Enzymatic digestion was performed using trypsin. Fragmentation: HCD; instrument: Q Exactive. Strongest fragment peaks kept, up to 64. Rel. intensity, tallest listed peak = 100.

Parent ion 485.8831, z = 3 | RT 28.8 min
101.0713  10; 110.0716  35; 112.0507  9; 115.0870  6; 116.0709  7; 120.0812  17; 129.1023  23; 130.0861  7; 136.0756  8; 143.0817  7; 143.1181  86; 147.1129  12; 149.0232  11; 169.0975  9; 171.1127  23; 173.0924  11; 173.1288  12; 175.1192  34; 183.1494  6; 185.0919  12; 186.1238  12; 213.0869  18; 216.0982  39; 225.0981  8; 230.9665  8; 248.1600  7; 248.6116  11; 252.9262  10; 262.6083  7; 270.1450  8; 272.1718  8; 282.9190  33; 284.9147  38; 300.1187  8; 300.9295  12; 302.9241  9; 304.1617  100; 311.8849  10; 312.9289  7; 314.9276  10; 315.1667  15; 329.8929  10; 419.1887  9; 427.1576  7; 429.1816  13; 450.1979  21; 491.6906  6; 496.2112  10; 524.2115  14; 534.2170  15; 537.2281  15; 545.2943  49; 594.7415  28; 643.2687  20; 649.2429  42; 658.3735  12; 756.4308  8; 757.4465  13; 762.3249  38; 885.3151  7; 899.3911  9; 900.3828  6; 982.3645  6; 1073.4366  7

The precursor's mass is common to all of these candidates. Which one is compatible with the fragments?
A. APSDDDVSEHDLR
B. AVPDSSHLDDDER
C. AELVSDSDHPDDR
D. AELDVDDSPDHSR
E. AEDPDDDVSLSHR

B

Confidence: secure, 99%
Fragment annotation: 304.1617 = y2, 143.1181 = a2, 649.2429 = y5, 762.3249 = y6, 110.0716 = immonium H, 175.1192 = y1, 594.7415 = y10²⁺, 171.1127 = b2, 450.1979 = y7²⁺, 643.2687 = y11²⁺, 213.0869 = internal-PD, 534.2170 = y4, 537.2281 = y9²⁺, 524.2115 = internal-PDSSH, 429.1816 = y11³⁺, 185.0919 = internal-PD-CO, 899.3911 = y7, 419.1887 = y3, 300.1187 = internal-PDS, 225.0981 = internal-SH, 427.1576 = internal-DSSH